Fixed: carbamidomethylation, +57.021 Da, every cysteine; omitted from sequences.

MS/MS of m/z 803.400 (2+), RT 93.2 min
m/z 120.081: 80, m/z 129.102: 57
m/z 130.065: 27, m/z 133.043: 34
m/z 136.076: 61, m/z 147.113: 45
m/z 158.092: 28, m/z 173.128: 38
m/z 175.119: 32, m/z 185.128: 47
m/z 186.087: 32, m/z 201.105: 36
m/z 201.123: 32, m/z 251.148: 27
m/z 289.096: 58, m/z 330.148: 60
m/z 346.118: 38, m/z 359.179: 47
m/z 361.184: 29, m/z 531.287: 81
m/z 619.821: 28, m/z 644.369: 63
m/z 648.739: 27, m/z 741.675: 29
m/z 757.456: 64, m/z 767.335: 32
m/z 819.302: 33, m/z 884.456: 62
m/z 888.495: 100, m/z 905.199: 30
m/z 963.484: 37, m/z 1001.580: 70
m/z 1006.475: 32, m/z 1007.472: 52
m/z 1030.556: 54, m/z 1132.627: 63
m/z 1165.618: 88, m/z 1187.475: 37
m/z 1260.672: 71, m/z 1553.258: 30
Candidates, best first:
* NACQMLMILGLEGR	firm, 99%
Molecular formula: C66H116N20O20S3
Explained intensity: 37%
Cleavages seen: 10 of 13
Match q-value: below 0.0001
Precursor neutral mass: 1604.785 Da
Fragment matches: C(cam) immonium = 133.043, a2 = 158.092, y1 = 175.119, b2 = 186.087, b3 = 346.118, y3 = 361.184, y5 = 531.287, y6 = 644.369, y7 = 757.456, y8 = 888.495, y9 = 1001.580, y10 = 1132.627, y11 = 1260.672

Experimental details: The biological material was derived from Mus musculus. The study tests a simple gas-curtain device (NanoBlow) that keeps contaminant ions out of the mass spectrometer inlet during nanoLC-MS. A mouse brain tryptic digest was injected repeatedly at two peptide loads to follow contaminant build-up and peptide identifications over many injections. Sample conditions: material: brain tryptic digest; dose: 100 ng peptide injected. Proteins were cut into peptides with trypsin. The fragmentation method was HCD, and the measurements were made on Q Exactive.